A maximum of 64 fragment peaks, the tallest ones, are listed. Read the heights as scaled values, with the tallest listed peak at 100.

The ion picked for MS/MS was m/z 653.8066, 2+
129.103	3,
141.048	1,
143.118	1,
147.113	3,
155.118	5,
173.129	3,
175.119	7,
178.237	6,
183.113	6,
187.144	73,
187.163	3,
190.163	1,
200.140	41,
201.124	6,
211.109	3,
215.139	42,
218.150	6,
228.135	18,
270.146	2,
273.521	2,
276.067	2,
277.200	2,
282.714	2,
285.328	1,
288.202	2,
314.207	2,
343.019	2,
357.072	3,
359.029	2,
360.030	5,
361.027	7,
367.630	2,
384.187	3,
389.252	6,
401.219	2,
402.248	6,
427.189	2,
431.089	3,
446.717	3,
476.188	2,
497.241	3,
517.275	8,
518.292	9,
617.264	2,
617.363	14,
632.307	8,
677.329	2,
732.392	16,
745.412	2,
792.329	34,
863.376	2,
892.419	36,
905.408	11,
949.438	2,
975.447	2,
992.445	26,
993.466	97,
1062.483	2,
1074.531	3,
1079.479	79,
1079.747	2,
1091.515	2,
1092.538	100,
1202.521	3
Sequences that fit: {"NLSSIC[Carbamidomethyl]DDLNR": "99%"}
PTMs: carbamidomethylation on C6; Calculated mass: 1305.5983 Da; Mass error: +0.3 ppm; Precursor neutral mass: 1305.599 Da; Residues whose order the peaks leave open: N1-L2, L9-N10
Labelled peaks: 175.119: y(1) | 402.248: y(3) | 517.275: y(4) | 632.307: y(5) | 792.329: y(6) | 905.408: y(7) | 992.445: y(8) | 1079.479: y(9) | 228.135: b(2) | 211.109: b(2)-NH3 | 384.187: b(4)-H2O | 200.140: a(2)

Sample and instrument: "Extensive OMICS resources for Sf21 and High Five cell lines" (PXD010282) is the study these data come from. The study's record names Spodoptera frugiperda and Trichoplusia ni. Sample details: strain: High Five; material: cells; extract: tryptic peptides, high pH reversed-phase prefractionated; method: MaxQuant Andromeda peak list, HCD FTMS. enzyme=trypsin. The peak lists were processed by MaxQuant, which moves fragments of known charge to their 1+ m/z.